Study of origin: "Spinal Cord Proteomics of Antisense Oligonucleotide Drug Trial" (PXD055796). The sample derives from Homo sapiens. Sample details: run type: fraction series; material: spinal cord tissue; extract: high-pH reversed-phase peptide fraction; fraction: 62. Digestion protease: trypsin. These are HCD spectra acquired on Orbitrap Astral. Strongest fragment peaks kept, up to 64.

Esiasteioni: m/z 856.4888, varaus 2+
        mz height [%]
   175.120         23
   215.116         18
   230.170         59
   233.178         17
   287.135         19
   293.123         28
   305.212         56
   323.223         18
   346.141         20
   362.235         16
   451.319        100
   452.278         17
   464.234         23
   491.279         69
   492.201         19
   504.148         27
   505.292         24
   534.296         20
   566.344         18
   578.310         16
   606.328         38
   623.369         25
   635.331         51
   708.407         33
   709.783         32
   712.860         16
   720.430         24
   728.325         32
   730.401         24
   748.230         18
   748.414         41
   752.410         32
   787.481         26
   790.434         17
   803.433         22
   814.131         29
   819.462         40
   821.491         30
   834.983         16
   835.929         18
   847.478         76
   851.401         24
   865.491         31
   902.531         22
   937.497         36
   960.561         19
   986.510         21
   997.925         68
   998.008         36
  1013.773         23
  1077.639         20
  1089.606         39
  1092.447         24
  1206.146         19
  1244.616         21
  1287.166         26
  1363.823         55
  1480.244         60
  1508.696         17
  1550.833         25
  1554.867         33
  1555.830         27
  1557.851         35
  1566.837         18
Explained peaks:
  451.319 y1
  566.344 y2
  623.369 y3
  752.410 y4
  865.491 y5
  1077.639 y7
  362.235 b1
  491.279 b2
  578.310 b3
  635.331 b4
  748.414 b5
  847.478 b6
  960.561 b7
  1089.606 b8
  730.401 b5-H2O
  305.212 whole tag
First choice: [TMTpro]-GESGLVLEGDK[TMTpro]
P(correct): 99%
Theoretical neutral mass: 1710.9649 Da
Explained intensity: 33%
Protein's organism: Homo sapiens
Observed mass: 1710.963 Da
Residues the ladder does not order: none